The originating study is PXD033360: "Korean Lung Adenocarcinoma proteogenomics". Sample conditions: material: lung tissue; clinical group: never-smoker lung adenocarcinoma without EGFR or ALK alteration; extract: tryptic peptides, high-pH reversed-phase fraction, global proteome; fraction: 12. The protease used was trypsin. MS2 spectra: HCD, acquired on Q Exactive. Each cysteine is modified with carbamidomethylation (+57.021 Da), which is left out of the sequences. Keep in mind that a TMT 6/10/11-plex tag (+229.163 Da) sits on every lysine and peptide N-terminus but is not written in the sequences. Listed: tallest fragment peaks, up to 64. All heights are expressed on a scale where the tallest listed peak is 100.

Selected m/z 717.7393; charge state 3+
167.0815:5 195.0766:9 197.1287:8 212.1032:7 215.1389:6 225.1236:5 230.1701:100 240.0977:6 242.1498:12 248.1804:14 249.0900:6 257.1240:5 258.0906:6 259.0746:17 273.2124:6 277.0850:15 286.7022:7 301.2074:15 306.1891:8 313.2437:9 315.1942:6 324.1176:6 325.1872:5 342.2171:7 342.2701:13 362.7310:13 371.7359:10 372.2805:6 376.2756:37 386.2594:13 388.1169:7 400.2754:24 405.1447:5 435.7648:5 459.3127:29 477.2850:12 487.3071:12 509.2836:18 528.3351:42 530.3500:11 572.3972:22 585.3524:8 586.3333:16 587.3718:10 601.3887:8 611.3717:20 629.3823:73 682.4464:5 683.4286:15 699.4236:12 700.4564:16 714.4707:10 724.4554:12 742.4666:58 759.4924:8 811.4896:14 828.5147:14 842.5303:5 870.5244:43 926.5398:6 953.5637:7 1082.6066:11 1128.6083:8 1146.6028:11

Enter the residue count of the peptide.
14 amino acid residues.

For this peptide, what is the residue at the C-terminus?
Lysine (K).

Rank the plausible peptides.
AVQTLQM(+15.99)ELQQIM(+15.99)K
P(correct): 0.90

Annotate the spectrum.
intact tag at 230.1701; a1 at 273.2124; b1 at 301.2074; a2 at 372.2805; y1 at 376.2756; b2 at 400.2754; int QM(+15.99)E at 405.1447; y2-CH4SO at 459.3127; b3 at 528.3351; y3-CH4SO at 572.3972; a4 at 601.3887; b4-H2O at 611.3717; b4 at 629.3823; y4-CH4SO at 700.4564; a5 at 714.4707; b5-H2O at 724.4554; b5 at 742.4666; y5-CH4SO at 828.5147; a6 at 842.5303; b6 at 870.5244; b7-CH4SO at 953.5637; b8-CH4SO at 1082.6066; b8 at 1146.6028

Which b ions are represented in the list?
b1, b2, b3, b4, b5, b6 and b8.

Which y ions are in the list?
y1.

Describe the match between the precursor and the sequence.
The mass error is +5.4 ppm, as the calculated m/z is 717.7354.

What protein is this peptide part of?
Glutamine--fructose-6-phosphate aminotransferase [isomerizing] 1 (GFPT1, Q06210), residues 323 to 336.